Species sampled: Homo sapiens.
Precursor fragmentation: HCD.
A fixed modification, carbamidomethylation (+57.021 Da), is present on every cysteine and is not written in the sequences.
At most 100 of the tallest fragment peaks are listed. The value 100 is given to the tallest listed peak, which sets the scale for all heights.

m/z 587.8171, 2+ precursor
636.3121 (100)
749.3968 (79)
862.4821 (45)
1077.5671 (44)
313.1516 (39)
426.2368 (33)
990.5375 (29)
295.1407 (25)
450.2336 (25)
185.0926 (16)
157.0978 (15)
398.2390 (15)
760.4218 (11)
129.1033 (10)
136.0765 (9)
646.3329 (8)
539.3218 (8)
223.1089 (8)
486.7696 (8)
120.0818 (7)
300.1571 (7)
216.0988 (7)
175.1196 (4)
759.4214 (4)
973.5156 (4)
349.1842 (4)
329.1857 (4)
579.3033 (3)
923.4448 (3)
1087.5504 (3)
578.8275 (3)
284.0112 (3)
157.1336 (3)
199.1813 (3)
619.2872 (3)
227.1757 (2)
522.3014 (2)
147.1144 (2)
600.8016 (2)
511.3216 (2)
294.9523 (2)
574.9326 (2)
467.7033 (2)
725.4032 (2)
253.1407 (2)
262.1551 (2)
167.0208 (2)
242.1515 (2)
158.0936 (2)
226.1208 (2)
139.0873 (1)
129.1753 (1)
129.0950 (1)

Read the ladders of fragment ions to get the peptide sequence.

A precursor at m/z 587.8171 with charge 2+ means a neutral mass of 1173.620 Da.

y series, C-terminal residue first, counted from water plus a proton (19.018):
y1 175.1196: +156.1018 = R
y2 262.1551: +87.0355 = S
y3 349.1842: +87.0291 = S
y4 450.2336: +101.0494 = T
y5 636.3121: +186.0785 = W
y6 749.3968: +113.0847 = L/I
y7 862.4821: +113.0853 = L/I
y8 990.5375: +128.0554 = Q
y9 1077.5671: +87.0296 = S
Whole peptide (MH+) minus the last y ion: 97.06 = P

The b series goes from the N-terminus, and its starting value is a proton (1.007):
b2 185.0926: +184.0853 = possibly P + S
b3 313.1516: +128.0590 = Q
b4 426.2368: +113.0852 = L/I
b5 539.3218: +113.0850 = L/I
b6 725.4032: +186.0814 = W

Spectrum assigned to PSQLIWTSSR (calc. 1173.614 Da). Caveat: nothing in these steps tells L from I.

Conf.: 0.99
Labelled peaks: {"175.1196": "y1", "262.1551": "y2", "349.1842": "y3", "450.2336": "y4", "636.3121": "y5", "749.3968": "y6", "862.4821": "y7", "990.5375": "y8", "1077.5671": "y9", "185.0926": "b2", "313.1516": "b3", "426.2368": "b4", "539.3218": "b5", "725.4032": "b6", "158.0936": "y1-NH3", "619.2872": "y5-NH3", "973.5156": "y8-NH3", "486.7696": "y8-H2O++", "295.1407": "b3-H2O", "157.0978": "a2", "398.2390": "a4", "579.3033": "prec-NH3++", "199.1813": "int LI-CO", "216.0988": "int SQ", "227.1757": "int LI", "242.1515": "int QL", "329.1857": "int SQL"}